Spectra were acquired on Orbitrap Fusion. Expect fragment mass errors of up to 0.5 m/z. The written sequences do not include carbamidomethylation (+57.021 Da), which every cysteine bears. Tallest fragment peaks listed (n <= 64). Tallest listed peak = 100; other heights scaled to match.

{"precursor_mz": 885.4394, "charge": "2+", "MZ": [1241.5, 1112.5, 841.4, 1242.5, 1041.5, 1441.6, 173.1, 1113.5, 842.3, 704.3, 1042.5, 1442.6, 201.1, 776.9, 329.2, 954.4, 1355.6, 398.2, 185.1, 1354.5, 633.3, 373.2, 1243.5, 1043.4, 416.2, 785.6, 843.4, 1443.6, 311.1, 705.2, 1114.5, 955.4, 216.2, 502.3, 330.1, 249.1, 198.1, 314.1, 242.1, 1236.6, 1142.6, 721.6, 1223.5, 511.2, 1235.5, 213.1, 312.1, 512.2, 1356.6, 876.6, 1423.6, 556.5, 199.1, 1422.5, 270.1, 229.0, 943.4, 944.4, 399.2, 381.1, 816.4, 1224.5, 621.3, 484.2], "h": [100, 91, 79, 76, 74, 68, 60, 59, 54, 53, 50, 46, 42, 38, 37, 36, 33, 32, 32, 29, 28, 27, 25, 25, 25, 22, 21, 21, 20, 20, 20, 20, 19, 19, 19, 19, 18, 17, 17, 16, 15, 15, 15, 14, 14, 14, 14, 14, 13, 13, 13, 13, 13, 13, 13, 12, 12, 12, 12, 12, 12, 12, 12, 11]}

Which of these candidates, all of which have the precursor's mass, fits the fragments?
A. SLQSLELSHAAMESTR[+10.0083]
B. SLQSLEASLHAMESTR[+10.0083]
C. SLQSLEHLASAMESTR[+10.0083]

SLQSLEASLHAMESTR[+10.0083], listed as B.

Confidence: 99%
Peak labels:
- y1, 185.1
- y3, 373.2
- y4, 502.3
- y5, 633.3
- y6, 704.3
- y7, 841.4
- y8, 954.4
- y9, 1041.5
- y10, 1112.5
- y11, 1241.5
- y11++, 621.3
- y12, 1354.5
- y13, 1441.6
- y14++, 785.6
- b2, 201.1
- b3, 329.2
- b4, 416.2
- b8, 816.4
- y4-H2O, 484.2
- y11-H2O, 1223.5
- b3-H2O, 311.1
- b4-H2O, 398.2
- b5-H2O, 511.2
- a2, 173.1
- prec-H2O++, 876.6
- y6 M+1, 705.2
- y7 M+1, 842.3
- y8 M+1, 955.4
- y9 M+1, 1042.5
- y10 M+1, 1113.5
- y11 M+1, 1242.5
- y13 M+1, 1442.6